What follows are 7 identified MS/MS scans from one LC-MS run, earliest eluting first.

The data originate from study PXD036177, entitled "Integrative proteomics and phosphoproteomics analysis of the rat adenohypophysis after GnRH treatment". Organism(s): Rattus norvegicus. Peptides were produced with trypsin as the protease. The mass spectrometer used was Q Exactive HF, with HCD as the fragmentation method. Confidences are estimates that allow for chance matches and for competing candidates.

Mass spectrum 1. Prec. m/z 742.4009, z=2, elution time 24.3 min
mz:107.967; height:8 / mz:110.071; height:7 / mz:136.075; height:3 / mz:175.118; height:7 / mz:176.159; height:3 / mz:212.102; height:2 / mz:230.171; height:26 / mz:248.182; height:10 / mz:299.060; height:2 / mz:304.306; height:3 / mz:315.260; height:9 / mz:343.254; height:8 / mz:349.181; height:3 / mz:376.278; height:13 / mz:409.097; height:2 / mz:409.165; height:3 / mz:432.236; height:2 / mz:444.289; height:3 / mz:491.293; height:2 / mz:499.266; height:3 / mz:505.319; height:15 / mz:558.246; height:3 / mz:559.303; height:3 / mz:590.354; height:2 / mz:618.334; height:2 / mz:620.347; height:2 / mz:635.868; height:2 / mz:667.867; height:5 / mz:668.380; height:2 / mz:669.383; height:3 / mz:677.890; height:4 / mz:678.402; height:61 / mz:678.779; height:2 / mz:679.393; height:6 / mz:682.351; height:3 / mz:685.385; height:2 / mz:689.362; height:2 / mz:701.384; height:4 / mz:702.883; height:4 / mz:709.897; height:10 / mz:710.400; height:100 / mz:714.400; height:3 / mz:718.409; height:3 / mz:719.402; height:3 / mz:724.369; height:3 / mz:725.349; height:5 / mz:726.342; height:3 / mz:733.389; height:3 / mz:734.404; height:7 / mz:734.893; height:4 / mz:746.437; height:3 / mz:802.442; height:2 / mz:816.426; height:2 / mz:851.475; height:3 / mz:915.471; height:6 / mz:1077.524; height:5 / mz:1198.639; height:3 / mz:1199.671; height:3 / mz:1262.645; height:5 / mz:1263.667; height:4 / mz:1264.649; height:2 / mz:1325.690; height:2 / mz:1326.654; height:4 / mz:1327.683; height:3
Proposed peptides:
#1 [+229.1629]-IM[+15.9949]QM[+15.9949]VDEK[+229.1629] [90%]
Peak identities: whole tag at 230.17; a1 at 315.26; b1 at 343.25; y1 at 376.28; y2 at 505.32; a3 at 590.35; y3 at 620.35; b4-CH4SO at 701.38; precursor-CH4SO++ at 710.40; y4 at 719.40; precursor-H2O++ at 733.39

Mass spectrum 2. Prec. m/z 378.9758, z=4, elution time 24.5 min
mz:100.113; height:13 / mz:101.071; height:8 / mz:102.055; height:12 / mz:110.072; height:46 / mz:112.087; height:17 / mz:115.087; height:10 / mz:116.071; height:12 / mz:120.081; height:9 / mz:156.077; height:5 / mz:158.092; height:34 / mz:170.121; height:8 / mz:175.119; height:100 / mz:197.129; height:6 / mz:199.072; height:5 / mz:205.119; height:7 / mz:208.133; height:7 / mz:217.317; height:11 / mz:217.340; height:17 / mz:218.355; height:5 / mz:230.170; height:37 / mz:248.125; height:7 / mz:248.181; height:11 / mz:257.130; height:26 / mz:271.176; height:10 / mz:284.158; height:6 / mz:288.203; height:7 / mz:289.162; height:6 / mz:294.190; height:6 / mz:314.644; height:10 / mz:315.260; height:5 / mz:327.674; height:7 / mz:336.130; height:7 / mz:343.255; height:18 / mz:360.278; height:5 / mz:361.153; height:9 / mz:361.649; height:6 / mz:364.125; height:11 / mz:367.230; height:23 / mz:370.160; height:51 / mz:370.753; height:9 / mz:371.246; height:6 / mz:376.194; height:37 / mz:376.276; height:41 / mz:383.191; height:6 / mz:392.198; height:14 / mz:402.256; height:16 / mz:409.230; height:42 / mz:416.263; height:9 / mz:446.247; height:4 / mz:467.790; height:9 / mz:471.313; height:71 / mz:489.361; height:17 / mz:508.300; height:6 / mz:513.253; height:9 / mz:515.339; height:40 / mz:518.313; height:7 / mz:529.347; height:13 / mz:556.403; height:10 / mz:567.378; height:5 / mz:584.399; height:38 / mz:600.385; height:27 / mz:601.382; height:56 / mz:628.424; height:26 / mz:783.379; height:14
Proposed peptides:
#1 [+229.1629]-HEASELQIK[+229.1629] [99%]
Peak identities: imm. Q at 101.07; imm. E at 102.06; imm. H at 110.07; whole tag at 230.17; b3++ at 284.16; b4++ at 327.67; b1 at 367.23; y1 at 376.28; b5-H2O++ at 383.19; b5++ at 392.20; y2 at 489.36; y3-NH3 at 600.39; b5 at 783.38

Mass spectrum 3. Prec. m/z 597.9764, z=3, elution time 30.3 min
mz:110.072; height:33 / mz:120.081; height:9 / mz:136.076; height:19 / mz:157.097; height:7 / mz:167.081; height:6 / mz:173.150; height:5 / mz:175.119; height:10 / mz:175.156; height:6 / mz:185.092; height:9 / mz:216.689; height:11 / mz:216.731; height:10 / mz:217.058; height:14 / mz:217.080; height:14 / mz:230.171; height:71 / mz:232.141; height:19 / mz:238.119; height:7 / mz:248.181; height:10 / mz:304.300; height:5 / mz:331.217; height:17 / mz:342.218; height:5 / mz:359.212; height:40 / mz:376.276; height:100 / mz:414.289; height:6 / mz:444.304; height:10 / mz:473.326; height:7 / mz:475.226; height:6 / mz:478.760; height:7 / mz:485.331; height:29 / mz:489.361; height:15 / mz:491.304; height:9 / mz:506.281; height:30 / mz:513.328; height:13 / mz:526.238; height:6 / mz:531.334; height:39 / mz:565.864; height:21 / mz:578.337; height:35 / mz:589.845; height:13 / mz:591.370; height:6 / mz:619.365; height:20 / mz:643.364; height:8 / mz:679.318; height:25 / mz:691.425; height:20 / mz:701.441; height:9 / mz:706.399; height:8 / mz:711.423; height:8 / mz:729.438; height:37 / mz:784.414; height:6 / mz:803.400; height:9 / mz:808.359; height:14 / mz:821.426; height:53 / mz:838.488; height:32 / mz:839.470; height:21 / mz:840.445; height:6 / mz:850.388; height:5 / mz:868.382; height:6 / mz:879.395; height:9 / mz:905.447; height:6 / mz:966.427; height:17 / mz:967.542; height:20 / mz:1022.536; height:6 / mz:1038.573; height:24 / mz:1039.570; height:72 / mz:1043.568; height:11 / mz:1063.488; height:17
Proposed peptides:
#1 [+229.1629]-TLSPTPSAEGFQDGR [99%]
Peak identities: imm. F at 120.08; y1 at 175.12; whole tag at 230.17; y2 at 232.14; y4++ at 238.12; b1 at 331.22; b2 at 444.30; y4 at 475.23; b3-H2O at 513.33; b3 at 531.33; y6 at 679.32; a5 at 701.44; b5-H2O at 711.42; b5 at 729.44; y7 at 808.36; y8 at 879.40; y9 at 966.43; y10 at 1063.49

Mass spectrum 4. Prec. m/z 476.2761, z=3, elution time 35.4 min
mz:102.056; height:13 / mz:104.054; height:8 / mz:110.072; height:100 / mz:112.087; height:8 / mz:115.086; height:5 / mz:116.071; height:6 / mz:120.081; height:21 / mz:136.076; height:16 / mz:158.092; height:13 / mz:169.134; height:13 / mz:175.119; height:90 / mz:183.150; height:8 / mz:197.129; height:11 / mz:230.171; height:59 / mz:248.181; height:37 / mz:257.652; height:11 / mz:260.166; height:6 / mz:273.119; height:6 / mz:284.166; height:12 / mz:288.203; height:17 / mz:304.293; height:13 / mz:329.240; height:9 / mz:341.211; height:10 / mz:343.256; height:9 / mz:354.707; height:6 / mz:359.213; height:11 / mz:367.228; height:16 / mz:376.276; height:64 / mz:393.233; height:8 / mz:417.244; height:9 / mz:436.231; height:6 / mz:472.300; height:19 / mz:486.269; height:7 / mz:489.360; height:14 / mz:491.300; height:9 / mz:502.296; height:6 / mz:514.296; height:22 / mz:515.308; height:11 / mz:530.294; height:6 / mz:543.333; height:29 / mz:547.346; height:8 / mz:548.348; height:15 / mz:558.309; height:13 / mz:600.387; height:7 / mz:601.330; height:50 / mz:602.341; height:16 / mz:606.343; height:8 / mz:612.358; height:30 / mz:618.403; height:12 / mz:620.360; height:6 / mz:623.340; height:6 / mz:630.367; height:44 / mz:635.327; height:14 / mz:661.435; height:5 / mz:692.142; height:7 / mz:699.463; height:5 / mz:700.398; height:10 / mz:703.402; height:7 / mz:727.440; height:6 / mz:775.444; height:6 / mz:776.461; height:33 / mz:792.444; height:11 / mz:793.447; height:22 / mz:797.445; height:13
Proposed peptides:
#1 [+229.1629]-ELASPVSPELR [99%]
Peak identities: imm. E at 102.06; imm. R-NH3 at 112.09; y1-NH3 at 158.09; y1 at 175.12; whole tag at 230.17; y4++ at 257.65; y2 at 288.20; b1 at 359.21; y3 at 417.24; b2 at 472.30; y4 at 514.30; b3 at 543.33; y5 at 601.33; b4-H2O at 612.36; internal-PVSPEL at 623.34; b4 at 630.37; y6 at 700.40; y7 at 797.45

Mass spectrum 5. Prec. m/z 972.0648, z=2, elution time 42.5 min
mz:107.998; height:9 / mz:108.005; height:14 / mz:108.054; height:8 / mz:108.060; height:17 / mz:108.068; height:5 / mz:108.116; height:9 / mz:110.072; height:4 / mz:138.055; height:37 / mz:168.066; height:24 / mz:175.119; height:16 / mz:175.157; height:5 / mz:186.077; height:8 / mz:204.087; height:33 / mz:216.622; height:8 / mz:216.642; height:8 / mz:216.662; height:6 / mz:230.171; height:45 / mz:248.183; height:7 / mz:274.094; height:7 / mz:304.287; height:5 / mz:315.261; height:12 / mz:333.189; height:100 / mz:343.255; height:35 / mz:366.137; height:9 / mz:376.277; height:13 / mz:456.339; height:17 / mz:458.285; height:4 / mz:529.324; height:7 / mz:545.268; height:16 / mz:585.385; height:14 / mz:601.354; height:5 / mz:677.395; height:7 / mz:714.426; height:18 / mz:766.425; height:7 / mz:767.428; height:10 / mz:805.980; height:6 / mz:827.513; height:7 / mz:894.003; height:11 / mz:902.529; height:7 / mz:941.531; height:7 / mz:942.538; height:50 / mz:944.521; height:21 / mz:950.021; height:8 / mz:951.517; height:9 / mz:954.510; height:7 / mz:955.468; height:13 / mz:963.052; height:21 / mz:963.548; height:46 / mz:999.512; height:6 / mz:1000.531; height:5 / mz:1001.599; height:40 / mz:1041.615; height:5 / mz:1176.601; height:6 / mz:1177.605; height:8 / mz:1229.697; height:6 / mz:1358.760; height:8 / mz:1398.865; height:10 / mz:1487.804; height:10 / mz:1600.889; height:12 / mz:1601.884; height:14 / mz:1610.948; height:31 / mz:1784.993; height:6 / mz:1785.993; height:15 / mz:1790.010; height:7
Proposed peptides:
#1 [+229.1629]-IIEELDVK[+229.1629]PDGTR [99%]
Peak identities: y1 at 175.12; whole tag at 230.17; a1 at 315.26; y3 at 333.19; b1 at 343.26; b2 at 456.34; y5 at 545.27; b3 at 585.39; b4 at 714.43; b10++ at 805.98; b5 at 827.51; y6 at 902.53; b6 at 942.54; precursor-H2O++ at 963.05; precursor-NH3++ at 963.55; y7 at 1001.60; b7 at 1041.62; y9 at 1229.70; y10 at 1358.76; b8 at 1398.87; y11 at 1487.80; y12 at 1600.89; y12 13C at 1601.88; b10 at 1610.95

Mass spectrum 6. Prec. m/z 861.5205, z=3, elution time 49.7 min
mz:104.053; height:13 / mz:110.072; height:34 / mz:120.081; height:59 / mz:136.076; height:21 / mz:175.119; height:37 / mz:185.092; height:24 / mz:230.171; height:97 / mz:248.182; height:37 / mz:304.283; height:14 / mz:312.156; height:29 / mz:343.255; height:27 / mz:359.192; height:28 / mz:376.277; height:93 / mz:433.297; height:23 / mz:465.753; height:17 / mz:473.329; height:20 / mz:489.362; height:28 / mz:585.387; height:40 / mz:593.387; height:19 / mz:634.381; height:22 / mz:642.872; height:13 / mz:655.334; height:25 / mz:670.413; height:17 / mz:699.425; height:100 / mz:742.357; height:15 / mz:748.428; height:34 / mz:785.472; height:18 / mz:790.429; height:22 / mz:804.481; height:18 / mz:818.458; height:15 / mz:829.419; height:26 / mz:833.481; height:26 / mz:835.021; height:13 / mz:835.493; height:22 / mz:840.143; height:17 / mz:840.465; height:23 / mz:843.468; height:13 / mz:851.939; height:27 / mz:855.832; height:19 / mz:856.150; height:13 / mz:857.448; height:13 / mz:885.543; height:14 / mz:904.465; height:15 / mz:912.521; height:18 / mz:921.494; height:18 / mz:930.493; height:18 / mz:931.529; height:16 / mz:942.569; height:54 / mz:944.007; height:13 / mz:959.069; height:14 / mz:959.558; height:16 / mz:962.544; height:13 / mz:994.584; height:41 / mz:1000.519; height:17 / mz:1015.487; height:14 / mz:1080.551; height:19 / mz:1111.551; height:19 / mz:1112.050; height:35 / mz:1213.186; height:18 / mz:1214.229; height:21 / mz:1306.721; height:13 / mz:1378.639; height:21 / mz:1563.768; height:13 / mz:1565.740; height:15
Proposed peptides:
#1 [+229.1629]-NVNLIEVSLSDLK[+229.1629]PPEK[+229.1629] [90%]
Peak identities: whole tag at 230.17; y1 at 376.28; y6++ at 585.39; y7-NH3++ at 634.38; b4 at 670.41; y4 at 699.43; precursor-NH3+++ at 855.83; b13++ at 942.57; b7-NH3 at 994.58

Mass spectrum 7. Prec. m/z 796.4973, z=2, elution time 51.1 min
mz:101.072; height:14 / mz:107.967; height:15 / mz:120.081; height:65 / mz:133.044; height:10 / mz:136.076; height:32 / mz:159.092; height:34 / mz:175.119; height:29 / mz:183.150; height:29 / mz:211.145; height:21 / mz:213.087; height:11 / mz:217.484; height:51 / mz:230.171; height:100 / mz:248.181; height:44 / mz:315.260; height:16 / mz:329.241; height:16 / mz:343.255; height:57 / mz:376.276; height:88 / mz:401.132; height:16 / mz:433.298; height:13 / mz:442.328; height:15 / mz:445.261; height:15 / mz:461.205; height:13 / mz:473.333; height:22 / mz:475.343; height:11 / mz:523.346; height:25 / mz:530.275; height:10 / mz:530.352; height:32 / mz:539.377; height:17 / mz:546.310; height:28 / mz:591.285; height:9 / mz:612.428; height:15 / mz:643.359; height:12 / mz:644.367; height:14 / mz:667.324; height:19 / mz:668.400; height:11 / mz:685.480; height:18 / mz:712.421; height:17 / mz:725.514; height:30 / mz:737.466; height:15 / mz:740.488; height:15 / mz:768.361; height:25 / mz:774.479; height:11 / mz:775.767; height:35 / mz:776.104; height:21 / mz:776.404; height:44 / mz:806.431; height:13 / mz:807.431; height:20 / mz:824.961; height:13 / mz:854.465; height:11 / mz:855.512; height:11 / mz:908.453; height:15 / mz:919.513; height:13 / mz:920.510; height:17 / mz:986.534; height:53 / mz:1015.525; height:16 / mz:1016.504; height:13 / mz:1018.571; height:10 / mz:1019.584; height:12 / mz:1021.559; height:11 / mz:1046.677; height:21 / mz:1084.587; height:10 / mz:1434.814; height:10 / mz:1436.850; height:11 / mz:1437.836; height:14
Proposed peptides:
#1 [+229.1629]-SQTPLVTLFK[+229.1629] [99%]
Peak identities: imm. Q at 101.07; imm. F at 120.08; whole tag at 230.17; y1 at 376.28; b2 at 445.26; y2 at 523.35; b3 at 546.31; b4 at 643.36; y4 at 737.47; b6 at 855.51; y7 at 1046.68